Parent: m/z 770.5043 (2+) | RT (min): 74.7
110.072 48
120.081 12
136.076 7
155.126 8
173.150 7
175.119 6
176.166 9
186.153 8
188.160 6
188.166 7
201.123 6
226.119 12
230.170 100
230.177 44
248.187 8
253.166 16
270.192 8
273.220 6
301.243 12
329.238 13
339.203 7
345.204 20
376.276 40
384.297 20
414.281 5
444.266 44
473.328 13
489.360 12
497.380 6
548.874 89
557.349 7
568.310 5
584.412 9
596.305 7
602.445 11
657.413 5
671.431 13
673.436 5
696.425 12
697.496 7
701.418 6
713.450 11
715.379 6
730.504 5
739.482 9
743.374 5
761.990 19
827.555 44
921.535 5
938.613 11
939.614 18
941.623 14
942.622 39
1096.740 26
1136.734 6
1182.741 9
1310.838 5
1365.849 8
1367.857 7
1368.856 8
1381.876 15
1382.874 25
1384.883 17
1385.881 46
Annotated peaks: {"376.276": "y1+", "489.360": "y2+", "602.445": "y3+", "730.504": "y4+", "827.555": "y5+", "414.281": "y5++", "1096.740": "y7+", "548.874": "y7++", "329.238": "b1+", "444.266": "b2+", "557.349": "b3+", "713.450": "b4+", "696.425": "b4-NH3+", "921.535": "b6-NH3+", "301.243": "a1+", "761.990": "prec-NH3++", "339.203": "int. PQL", "230.170": "tag ion"}
Proposed peptides:
1. [TMT6plex]-VDIRPQLLK[TMT6plex] - 99%
Modifications: a TMT 6/10/11-plex tag on the N-terminus and a TMT 6/10/11-plex tag on K9 | Matched intensity: 44% | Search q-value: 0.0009 | Source protein: Heterochromatin protein 1-binding protein 3 (HP1BP3, Q5SSJ5) | Location: 294-302 | Organism: Homo sapiens

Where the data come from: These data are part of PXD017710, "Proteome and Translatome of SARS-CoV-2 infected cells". The specimen is from Homo sapiens. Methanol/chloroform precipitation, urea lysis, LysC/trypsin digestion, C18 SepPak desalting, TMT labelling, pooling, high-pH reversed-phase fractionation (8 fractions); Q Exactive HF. Recorded for this sample: run type: fraction series; material: cells; fraction: 7. The protease used was trypsin. For these measurements the instrument was Q Exactive HF and fragmentation was done by HCD.